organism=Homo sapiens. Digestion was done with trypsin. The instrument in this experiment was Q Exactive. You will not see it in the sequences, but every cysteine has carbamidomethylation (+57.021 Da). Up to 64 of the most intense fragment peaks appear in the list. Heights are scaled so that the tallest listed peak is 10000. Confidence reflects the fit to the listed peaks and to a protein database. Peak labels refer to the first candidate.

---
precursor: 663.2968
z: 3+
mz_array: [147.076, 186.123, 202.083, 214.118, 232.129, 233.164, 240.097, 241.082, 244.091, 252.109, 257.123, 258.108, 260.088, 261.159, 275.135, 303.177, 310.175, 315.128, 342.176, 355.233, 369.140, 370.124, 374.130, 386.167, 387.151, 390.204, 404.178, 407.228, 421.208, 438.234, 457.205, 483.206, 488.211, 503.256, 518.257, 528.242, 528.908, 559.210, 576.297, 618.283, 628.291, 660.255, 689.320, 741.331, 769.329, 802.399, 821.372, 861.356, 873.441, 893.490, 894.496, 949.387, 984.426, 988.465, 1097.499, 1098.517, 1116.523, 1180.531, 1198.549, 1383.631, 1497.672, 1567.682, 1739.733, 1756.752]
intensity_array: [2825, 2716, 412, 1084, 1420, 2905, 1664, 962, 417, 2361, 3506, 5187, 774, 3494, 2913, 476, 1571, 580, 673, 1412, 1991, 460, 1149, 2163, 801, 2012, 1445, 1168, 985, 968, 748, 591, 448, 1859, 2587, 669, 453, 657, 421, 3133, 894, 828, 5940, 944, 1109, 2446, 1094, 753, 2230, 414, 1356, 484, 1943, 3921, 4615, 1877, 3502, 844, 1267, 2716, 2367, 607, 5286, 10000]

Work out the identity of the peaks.
232.129 → y2+
404.178 → y4+
252.109 → b2+
769.329 → b6+
984.426 → b8+
1097.499 → b9+
1198.549 → b10+
628.291 → b11++
1383.631 → b12+
1497.672 → b13+
821.372 → b15++
1756.752 → b16+
214.118 → y2-H2O+
386.167 → y4-H2O+
387.151 → y4-NH3+
1180.531 → b10-H2O+
1567.682 → b14-NH3+
1739.733 → b16-NH3+
741.331 → a6+
260.088 → int. SGD
374.130 → int. NSGD

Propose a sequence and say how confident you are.
NHKEEMSQLTGQNSGDVN
Reliability: confident

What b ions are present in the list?
b2, b6, b8, b9, b10, b11, b12, b13, b15 and b16.

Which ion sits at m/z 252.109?
For m/z 252.109, the assignment is b2+: the first 2 residues (NH), charge 1+.

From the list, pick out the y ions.
y2 and y4.

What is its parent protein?
Keratin, type I cytoskeletal 9 (KRT9, P35527), residues 291 to 308.